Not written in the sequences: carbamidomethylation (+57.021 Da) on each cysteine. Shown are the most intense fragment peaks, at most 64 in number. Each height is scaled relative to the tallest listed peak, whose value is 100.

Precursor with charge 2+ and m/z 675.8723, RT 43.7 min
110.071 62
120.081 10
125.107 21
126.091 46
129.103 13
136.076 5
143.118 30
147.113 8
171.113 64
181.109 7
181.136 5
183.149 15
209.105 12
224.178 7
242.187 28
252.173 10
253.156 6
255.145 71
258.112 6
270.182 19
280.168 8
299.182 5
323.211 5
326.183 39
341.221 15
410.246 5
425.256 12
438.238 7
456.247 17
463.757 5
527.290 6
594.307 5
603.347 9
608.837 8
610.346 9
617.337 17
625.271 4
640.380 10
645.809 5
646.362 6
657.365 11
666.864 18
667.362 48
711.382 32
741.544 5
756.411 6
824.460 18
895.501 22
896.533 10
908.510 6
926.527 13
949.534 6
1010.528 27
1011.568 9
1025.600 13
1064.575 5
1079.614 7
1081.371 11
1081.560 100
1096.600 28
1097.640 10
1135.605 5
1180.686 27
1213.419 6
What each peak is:
255.145  y2
326.183  y3
425.256  y4
711.382  y7
824.460  y8
895.501  y9
1010.528  y10
1081.560  y11
171.113  b1
270.182  b2
341.221  b3
456.247  b4
527.290  b5
463.757  b9²⁺
1096.600  b11
617.337  b12²⁺
252.173  b2-H2O
253.156  b2-NH3
323.211  b3-H2O
438.238  b4-H2O
143.118  a1
242.187  a2
666.864  precursor-H2O²⁺
667.362  precursor-NH3²⁺
181.109  internal AH-CO
209.105  internal AH
110.071  imm(H)
Likeliest peptide: [Acetyl]-KVADALTNAVAHV [99%]
Modifications: acetylation on the N-terminus; Calculated mass: 1349.7303 Da; Precursor error: -0.2 ppm; Species: Homo sapiens; Observed mass: 1349.730 Da

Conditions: The specimen is from Homo sapiens. Ion dissociation was performed by HCD.